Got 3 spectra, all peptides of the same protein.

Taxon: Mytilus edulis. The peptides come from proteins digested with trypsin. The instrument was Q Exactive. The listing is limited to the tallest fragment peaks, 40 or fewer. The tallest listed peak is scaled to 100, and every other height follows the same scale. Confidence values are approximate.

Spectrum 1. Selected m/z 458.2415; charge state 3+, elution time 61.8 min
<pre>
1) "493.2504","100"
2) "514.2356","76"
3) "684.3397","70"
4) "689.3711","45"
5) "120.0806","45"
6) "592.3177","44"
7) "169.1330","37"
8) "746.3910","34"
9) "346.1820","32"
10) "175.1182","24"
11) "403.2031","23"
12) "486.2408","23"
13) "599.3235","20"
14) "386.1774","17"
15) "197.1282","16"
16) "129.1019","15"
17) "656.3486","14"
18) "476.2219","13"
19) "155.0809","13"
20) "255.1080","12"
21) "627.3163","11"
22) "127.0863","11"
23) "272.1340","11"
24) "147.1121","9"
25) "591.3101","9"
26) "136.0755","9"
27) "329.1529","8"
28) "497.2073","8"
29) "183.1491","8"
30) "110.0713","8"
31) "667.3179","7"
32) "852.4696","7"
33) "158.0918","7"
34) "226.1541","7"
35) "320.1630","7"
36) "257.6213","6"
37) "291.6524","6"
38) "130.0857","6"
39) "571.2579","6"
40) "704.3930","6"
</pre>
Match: DRNQLGPVFGNR (firm, 99%)
Annotated peaks:
<pre>
1) "493.2504","100" y4
2) "514.2356","76" b4
3) "684.3397","70" b6
4) "689.3711","45" y6
5) "120.0806","45" Imm-F
6) "592.3177","44" y5
7) "169.1330","37" internal PV-28
8) "746.3910","34" y7
9) "346.1820","32" y3
10) "175.1182","24" y1
11) "403.2031","23" ?
12) "486.2408","23" a4
13) "599.3235","20" a5
14) "386.1774","17" b3
15) "197.1282","16" internal PV
16) "129.1019","15" ?
17) "656.3486","14" a6
18) "476.2219","13" y4-17
19) "155.0809","13" internal GP
20) "255.1080","12" b2-17
21) "627.3163","11" b5
22) "127.0863","11" internal GP-28
23) "272.1340","11" b2
24) "147.1121","9" ?
25) "591.3101","9" ?
26) "136.0755","9" ?
27) "329.1529","8" y3-17
28) "497.2073","8" b4-17
29) "183.1491","8" ?
30) "110.0713","8" ?
31) "667.3179","7" b6-17
32) "852.4696","7" ?
33) "158.0918","7" y1-17
34) "226.1541","7" ?
35) "320.1630","7" ?
36) "257.6213","6" b4^2+
37) "291.6524","6" ?
38) "130.0857","6" ?
39) "571.2579","6" ?
40) "704.3930","6" ?
</pre>

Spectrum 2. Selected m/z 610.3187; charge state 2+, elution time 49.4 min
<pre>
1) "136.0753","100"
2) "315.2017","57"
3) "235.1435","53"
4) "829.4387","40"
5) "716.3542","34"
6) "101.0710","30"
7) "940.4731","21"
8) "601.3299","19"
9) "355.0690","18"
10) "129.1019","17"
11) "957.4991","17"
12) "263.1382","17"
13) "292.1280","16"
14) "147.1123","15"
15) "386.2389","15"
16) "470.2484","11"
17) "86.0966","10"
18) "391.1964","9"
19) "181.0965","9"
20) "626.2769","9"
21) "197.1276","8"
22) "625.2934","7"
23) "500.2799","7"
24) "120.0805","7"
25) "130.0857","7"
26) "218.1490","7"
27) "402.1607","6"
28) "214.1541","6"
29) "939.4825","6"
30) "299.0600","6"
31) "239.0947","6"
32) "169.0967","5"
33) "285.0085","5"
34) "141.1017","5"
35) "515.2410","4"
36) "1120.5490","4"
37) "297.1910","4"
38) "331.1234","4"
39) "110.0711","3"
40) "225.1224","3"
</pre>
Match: VYQLDTNAPAK (firm, 99%)
Annotated peaks:
<pre>
1) "136.0753","100" Imm-Y
2) "315.2017","57" y3
3) "235.1435","53" a2
4) "829.4387","40" y8
5) "716.3542","34" y7
6) "101.0710","30" Imm-Q
7) "940.4731","21" y9-17
8) "601.3299","19" y6
9) "355.0690","18" ?
10) "129.1019","17" y1-18
11) "957.4991","17" y9
12) "263.1382","17" b2
13) "292.1280","16" internal YQ
14) "147.1123","15" y1
15) "386.2389","15" y4
16) "470.2484","11" y9-18^2+
17) "86.0966","10" Imm-L/I
18) "391.1964","9" b3
19) "181.0965","9" ?
20) "626.2769","9" ?
21) "197.1276","8" ?
22) "625.2934","7" ?
23) "500.2799","7" y5
24) "120.0805","7" ?
25) "130.0857","7" y1-17
26) "218.1490","7" y2
27) "402.1607","6" internal DTNA
28) "214.1541","6" ?
29) "939.4825","6" y9-18
30) "299.0600","6" ?
31) "239.0947","6" ?
32) "169.0967","5" internal AP
33) "285.0085","5" ?
34) "141.1017","5" internal AP-28
35) "515.2410","4" ?
36) "1120.5490","4" ?
37) "297.1910","4" y3-18
38) "331.1234","4" internal DTN
39) "110.0711","3" ?
40) "225.1224","3" ?
</pre>

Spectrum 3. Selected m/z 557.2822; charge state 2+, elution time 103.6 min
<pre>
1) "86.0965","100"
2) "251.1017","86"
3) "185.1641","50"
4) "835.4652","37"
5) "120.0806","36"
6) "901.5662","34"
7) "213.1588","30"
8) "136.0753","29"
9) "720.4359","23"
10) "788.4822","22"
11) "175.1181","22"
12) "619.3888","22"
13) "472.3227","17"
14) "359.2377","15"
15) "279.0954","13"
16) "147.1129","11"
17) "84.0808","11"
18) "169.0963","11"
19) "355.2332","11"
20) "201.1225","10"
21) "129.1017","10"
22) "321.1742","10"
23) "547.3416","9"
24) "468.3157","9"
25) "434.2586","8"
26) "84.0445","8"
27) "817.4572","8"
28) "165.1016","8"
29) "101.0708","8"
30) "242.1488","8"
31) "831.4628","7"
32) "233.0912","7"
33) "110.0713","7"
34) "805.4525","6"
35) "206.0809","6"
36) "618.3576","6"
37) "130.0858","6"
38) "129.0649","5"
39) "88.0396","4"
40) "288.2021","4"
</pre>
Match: DYDTFIAIR (firm, 99%)
Annotated peaks:
<pre>
1) "86.0965","100" Imm-L/I
2) "251.1017","86" a2
3) "185.1641","50" ?
4) "835.4652","37" y7
5) "120.0806","36" Imm-F
6) "901.5662","34" ?
7) "213.1588","30" ?
8) "136.0753","29" Imm-Y
9) "720.4359","23" y6
10) "788.4822","22" ?
11) "175.1181","22" y1
12) "619.3888","22" y5
13) "472.3227","17" y4
14) "359.2377","15" y3
15) "279.0954","13" b2
16) "147.1129","11" ?
17) "84.0808","11" ?
18) "169.0963","11" ?
19) "355.2332","11" ?
20) "201.1225","10" ?
21) "129.1017","10" ?
22) "321.1742","10" ?
23) "547.3416","9" ?
24) "468.3157","9" ?
25) "434.2586","8" ?
26) "84.0445","8" ?
27) "817.4572","8" y7-18
28) "165.1016","8" ?
29) "101.0708","8" ?
30) "242.1488","8" ?
31) "831.4628","7" ?
32) "233.0912","7" ?
33) "110.0713","7" ?
34) "805.4525","6" ?
35) "206.0809","6" ?
36) "618.3576","6" ?
37) "130.0858","6" ?
38) "129.0649","5" ?
39) "88.0396","4" a1
40) "288.2021","4" y2
</pre>
Probable second peptide in the scan: IVLGAILLSSK/2 at m/z 557.37, with y1 147.1129, b2 213.1588, y3 321.1742, y4 434.2586, y5 547.3416, y8 788.4822, y9 901.5662

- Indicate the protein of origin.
  LMAN2 (MEDL_34638, A0A8S3SWR3).

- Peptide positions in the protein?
  DRNQLGPVFGNR (119-130), DYDTFIAIR (190-198), VYQLDTNAPAK (253-263).

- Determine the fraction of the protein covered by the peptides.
  The covered part amounts to 32 of 333 residues (10%).